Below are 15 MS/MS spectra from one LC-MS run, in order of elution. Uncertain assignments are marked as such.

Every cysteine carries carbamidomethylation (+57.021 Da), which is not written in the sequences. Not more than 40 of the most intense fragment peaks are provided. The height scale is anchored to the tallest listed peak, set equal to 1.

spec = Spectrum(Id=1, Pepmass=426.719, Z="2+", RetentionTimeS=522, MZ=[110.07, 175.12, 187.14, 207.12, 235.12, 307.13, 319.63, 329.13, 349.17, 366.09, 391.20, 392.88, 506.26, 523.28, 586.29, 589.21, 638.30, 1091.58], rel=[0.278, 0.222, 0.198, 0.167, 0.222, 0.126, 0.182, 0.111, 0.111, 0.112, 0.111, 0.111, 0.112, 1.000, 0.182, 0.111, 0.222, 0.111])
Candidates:
#1 LTDPHNR | 75%
#2 something else | 25%
Observed mass: 851.423 Da
Explained peaks: y1 (175.12); y4 (523.28); y5 (638.30); y4-17 (506.26); internal-PH (235.12); imm H (110.07)

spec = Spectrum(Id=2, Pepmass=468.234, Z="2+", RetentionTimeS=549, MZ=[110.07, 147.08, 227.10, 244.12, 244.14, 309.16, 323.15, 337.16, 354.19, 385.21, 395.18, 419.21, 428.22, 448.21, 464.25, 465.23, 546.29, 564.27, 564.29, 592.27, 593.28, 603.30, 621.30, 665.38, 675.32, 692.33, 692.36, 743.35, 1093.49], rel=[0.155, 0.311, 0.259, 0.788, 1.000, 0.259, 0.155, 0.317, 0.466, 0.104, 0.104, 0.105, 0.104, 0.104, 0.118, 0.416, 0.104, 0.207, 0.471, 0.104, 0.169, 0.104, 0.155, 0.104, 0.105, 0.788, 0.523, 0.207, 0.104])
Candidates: no reliable match
Observed mass: 934.453 Da

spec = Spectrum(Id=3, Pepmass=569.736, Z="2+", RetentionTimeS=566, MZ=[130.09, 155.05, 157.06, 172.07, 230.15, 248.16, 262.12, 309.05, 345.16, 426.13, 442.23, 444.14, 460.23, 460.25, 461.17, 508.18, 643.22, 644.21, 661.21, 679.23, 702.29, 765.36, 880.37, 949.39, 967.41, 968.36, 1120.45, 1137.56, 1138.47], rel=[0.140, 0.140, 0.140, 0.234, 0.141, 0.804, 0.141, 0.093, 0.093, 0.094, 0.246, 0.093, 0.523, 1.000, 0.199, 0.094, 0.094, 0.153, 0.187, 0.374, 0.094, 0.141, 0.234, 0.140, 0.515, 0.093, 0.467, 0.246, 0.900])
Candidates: no reliable match
Observed mass: 1137.457 Da

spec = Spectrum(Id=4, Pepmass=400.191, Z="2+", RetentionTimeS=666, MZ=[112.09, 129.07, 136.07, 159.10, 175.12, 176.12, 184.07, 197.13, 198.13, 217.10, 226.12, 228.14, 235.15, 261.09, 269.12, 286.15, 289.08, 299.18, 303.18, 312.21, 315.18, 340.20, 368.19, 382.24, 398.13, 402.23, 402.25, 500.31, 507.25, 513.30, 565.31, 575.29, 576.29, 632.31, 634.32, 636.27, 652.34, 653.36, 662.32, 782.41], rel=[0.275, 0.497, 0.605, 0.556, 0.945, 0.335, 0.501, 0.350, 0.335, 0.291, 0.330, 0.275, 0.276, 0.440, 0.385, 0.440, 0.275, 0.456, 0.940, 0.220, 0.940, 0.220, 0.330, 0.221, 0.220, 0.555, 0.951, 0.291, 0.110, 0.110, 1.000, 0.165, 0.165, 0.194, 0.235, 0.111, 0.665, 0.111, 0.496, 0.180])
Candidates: none found
Observed mass: 798.367 Da

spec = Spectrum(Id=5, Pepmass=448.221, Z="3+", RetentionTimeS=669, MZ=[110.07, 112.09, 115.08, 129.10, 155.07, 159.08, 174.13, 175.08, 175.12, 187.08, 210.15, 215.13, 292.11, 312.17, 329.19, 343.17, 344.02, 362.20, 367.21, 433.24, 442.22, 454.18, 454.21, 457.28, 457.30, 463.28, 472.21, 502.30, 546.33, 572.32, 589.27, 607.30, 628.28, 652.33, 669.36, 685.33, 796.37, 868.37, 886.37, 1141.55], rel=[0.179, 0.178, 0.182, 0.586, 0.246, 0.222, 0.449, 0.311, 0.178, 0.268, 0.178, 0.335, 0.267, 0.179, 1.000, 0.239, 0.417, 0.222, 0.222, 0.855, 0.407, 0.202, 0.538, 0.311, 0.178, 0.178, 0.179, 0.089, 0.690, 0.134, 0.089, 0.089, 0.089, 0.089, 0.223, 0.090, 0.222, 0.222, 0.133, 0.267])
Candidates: no peptide assigned
Observed mass: 1341.641 Da

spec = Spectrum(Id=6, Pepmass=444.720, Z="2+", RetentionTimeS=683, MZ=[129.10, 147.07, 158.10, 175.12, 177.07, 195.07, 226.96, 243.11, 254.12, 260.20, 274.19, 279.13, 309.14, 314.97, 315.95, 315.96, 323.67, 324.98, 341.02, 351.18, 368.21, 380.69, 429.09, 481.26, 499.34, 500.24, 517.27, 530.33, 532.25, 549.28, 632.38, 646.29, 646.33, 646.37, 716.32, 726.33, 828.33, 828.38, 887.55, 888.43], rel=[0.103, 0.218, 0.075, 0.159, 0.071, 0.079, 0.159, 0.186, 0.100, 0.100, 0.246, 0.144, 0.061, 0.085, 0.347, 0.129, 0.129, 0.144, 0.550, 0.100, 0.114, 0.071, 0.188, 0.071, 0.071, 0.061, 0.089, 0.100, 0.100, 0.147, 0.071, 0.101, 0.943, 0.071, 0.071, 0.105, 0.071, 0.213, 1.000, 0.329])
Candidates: no peptide assigned
Observed mass: 887.425 Da

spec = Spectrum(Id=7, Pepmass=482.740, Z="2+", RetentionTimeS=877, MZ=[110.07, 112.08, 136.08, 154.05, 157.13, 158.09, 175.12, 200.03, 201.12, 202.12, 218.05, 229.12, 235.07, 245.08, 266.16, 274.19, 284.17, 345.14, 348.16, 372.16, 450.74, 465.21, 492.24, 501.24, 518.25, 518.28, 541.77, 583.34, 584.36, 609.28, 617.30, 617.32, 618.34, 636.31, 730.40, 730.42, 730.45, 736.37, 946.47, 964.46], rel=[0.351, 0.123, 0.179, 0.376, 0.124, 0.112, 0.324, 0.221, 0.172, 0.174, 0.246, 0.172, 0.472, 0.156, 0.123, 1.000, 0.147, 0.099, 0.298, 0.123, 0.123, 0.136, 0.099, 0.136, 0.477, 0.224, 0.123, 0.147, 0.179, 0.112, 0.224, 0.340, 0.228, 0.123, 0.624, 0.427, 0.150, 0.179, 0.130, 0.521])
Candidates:
#1 SM[Oxidation]LVEDVR | 99%
Molecular formula: C39H69N11O15S; Matched intensity: 38%; Observed mass: 963.465 Da; Order not fixed by the main ion series: S1-M2, E5-D6
Explained peaks: y1 (175.12); y2 (274.19); y4 (518.25); y5 (617.32); y6 (730.42); b2 (235.07); b3 (348.16); y1-17 (158.09); y4-17 (501.24); precursor-64^2 (450.74)

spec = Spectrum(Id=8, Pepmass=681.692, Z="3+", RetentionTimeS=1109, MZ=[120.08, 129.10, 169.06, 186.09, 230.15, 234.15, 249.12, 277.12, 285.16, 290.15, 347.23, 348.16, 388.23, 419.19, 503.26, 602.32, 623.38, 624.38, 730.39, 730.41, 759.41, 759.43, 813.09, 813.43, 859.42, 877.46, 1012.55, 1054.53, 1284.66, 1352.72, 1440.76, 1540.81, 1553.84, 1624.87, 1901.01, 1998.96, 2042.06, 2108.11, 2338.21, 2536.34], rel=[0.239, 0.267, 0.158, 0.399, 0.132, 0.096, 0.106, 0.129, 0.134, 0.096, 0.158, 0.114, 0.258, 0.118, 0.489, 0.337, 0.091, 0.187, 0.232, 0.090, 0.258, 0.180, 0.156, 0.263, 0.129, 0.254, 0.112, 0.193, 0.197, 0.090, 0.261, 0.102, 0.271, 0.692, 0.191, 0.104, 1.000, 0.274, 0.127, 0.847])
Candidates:
#1 AAFEAIRPGVTAEQVDAAAR | 99%
Molecular formula: C88H143N27O29; Matched intensity: 48%; Observed mass: 2042.054 Da; Order not fixed by the main ion series: P8-V10, T11-A12, A17-R20
Explained peaks: y4 (388.23); y5 (503.26); y6 (602.32); y7 (730.39); y8 (859.42); y13 (1284.66); y14 (1440.76); y15 (1553.84); y16 (1624.87); y17^2 (877.46); y18 (1901.01); b3 (290.15); b4 (419.19); b7 (759.41); b10 (1012.55); b15 (1540.81); internal-FE-28 (249.12); internal-FE (277.12); internal-AFE (348.16); imm F (120.08)

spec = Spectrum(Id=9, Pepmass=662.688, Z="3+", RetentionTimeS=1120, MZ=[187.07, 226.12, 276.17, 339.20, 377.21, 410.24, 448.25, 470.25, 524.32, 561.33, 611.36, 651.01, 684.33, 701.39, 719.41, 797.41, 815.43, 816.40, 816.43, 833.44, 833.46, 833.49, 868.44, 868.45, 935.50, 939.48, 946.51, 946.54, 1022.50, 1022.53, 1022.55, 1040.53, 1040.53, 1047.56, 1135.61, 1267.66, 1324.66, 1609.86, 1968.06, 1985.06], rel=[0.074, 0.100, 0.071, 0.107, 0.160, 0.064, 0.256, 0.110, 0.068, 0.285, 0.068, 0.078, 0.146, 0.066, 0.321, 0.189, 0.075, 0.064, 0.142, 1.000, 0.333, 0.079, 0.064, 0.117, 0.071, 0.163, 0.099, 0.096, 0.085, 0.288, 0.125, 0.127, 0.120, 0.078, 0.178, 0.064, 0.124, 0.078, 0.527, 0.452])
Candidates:
#1 DASGKPQIAATLNGTLATTR | 99%
Molecular formula: C83H144N26O30; Matched intensity: 64%; Observed mass: 1985.042 Da; Order not fixed by the main ion series: D1-A2, S3-Q7, G14-T15, T19-R20
Explained peaks: y2 (276.17); y3 (377.21); y4 (448.25); y5 (561.33); y7 (719.41); y8 (833.44); y9 (946.54); b2 (187.07); b7 (684.33); b8 (797.41); b9 (868.45); b10 (939.48); b10^2 (470.25); b11 (1040.53); b13 (1267.66); b17 (1609.86); y7-18 (701.39); y8-18 (815.43); y8-17 (816.43); b11-18 (1022.53); b12-18 (1135.61); internal-PQ (226.12); internal-PQI (339.20); internal-PQIA (410.24)

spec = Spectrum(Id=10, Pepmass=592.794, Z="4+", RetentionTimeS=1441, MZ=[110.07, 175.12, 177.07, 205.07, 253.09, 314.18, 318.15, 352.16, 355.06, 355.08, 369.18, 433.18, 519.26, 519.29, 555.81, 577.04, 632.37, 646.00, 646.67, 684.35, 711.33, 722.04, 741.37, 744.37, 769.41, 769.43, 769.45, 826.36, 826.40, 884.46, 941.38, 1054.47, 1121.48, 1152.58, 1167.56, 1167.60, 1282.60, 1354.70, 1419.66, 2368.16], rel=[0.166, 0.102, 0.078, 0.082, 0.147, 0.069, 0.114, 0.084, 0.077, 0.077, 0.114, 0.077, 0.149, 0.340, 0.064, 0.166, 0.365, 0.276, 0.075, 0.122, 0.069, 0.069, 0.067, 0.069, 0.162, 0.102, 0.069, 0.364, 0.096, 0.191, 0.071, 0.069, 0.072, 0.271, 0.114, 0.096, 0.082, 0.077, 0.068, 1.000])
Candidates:
#1 M[Oxidation]GLDPDRGGVEDLIDHITSGVR | 90%
Molecular formula: C98H162N30O36S; Matched intensity: 58%; Observed mass: 2367.147 Da; Order not fixed by the main ion series: M1-G2, P5-V10, E11-D12, T18-V21
Explained peaks: y1 (175.12); y5 (519.29); y6 (632.37); y7 (769.43); y8 (884.46); y10^2 (555.81); y12 (1354.70); y18^3 (646.00); y19^3 (684.35); y20^3 (722.04); b2 (205.07); b3 (318.15); b4 (433.18); y3-17 (314.18); b4-64 (369.18); a2 (177.07); precursor (2368.16); imm H (110.07)

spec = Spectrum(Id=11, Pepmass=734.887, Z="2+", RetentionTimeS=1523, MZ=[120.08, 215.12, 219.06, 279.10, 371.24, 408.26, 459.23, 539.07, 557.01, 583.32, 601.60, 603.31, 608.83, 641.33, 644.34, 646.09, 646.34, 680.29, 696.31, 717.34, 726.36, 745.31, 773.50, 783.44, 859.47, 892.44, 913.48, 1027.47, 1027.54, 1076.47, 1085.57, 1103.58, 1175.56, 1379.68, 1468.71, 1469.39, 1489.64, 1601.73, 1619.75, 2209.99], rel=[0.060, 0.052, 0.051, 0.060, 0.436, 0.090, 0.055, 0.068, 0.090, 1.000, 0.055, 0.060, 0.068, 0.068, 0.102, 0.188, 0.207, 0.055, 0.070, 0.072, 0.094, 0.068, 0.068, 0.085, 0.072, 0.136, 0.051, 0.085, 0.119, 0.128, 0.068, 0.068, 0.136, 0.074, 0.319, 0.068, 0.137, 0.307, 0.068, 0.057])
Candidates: unknown
Observed mass: 1467.759 Da

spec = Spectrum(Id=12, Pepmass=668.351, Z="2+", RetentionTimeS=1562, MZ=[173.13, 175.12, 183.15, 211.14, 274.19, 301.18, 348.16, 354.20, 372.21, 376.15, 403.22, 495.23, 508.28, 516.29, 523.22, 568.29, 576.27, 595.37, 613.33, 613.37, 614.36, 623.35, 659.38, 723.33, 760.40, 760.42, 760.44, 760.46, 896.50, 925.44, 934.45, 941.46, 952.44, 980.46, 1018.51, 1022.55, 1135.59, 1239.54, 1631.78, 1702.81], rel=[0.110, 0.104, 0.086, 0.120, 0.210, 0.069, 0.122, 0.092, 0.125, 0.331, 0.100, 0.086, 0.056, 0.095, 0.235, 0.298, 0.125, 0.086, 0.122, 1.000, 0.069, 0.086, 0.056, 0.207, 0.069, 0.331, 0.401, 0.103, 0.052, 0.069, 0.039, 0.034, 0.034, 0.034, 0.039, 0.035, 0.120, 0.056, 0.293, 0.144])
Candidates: none found
Observed mass: 1334.687 Da

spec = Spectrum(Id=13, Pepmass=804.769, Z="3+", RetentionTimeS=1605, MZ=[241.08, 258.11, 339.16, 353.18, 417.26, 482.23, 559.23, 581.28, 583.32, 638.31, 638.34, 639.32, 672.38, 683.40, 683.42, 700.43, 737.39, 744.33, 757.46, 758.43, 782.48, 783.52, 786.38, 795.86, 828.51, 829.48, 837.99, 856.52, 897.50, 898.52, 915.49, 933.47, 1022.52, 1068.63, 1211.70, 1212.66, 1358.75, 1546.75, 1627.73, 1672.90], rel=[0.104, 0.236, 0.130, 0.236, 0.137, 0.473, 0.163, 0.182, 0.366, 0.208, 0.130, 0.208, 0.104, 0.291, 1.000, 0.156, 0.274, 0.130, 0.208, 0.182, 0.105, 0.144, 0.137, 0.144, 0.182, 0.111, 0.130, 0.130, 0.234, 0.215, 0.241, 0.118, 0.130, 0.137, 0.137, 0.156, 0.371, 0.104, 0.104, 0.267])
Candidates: not identified
Observed mass: 2411.285 Da

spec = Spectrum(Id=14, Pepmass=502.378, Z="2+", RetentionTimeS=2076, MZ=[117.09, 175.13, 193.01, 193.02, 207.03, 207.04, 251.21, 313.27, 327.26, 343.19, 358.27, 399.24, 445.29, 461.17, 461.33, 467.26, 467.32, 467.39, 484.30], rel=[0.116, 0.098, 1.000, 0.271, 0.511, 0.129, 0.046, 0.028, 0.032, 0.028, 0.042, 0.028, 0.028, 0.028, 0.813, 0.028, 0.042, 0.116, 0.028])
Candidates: not identified
Observed mass: 1002.741 Da

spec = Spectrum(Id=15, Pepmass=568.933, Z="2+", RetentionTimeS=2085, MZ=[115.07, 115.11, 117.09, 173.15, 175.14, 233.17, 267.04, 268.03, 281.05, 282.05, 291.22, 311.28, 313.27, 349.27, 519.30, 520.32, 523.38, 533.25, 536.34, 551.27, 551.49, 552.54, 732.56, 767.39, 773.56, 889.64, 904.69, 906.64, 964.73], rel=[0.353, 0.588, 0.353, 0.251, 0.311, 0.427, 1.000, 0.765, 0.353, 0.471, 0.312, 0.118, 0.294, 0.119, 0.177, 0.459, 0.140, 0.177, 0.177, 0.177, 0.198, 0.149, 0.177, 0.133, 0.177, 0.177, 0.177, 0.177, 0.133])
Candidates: not identified
Observed mass: 1135.851 Da

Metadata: Conditions of this sample: organism: Mycobacterium bovis BCG; medium: Sauton medium; extract: SDS-PAGE gel band, in-gel trypsin digest. Proteins were digested with trypsin. The mass spectrometer used for acquisition was TripleTOF 5600.